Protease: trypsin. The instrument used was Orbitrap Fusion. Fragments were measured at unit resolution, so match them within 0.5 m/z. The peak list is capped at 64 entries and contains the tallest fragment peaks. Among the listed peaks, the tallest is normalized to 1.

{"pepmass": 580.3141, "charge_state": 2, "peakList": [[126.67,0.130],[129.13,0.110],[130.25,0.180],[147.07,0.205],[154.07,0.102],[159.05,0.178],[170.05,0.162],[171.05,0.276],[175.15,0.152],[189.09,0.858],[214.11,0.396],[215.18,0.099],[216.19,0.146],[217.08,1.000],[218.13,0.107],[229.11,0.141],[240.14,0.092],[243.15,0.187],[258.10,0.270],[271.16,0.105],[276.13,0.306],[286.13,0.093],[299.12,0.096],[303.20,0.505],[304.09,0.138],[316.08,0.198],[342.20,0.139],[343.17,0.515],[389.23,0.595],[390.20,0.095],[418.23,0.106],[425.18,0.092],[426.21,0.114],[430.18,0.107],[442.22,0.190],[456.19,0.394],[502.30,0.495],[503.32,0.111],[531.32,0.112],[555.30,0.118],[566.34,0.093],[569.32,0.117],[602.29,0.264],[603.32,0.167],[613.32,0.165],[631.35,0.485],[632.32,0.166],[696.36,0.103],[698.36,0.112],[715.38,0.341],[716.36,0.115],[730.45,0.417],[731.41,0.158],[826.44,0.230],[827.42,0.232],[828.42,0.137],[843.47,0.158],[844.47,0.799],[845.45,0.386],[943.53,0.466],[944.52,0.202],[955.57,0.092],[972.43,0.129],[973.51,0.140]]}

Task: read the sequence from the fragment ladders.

The precursor ion (m/z 580.3141, charge 2+) has a neutral mass of 1158.614 Da.

y series, reading in from the C-terminus, initial value water plus a proton (19.018):
y1 147.07: +128.05 = K/Q
y2 276.13: +129.06 = E
y3 389.23: +113.10 = L/I
y4 502.30: +113.07 = L/I
y5 631.35: +129.05 = E
y6 730.45: +99.10 = V
y7 844.47: +114.02 = N
y8 943.53: +99.06 = V
Last y ion to MH+: 216.09 = a gap, perhaps D + T, or E + S

b ladder (N-terminus first), start = proton (1.007):
b2 217.08: +216.07 = a gap, perhaps D + T, or E + S
b3 316.08: +99.00 = V
b4 430.18: +114.10 = N

These singly charged ions give only part of the sequence: [216.07 Da]VNVELLE(K/Q). Each L may be isoleucine.

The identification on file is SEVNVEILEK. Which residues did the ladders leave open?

216.07 Da is SE, whose residues add up to 216.075.
Its calculated mass is 1158.613 Da, and the precursor gives 1158.614.

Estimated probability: 0.99
Peak labels: b2 (217.08); a2 (189.09); y7 (844.47); y3 (389.23); y4 (502.30); y5 (631.35); y8 (943.53); y6 (730.45); y7 isotope (845.45); y2 (276.13); y2-H2O (258.10); y7-NH3 (827.42); y7-H2O (826.44); y1 (147.07); y8 isotope (944.52); b3 (316.08); y5 isotope (632.32); y5-H2O (613.32); y6 isotope (731.41); y7-NH3 isotope (828.42); y4 isotope (503.32); y1-H2O (129.13); b4 (430.18); y3 isotope (390.20)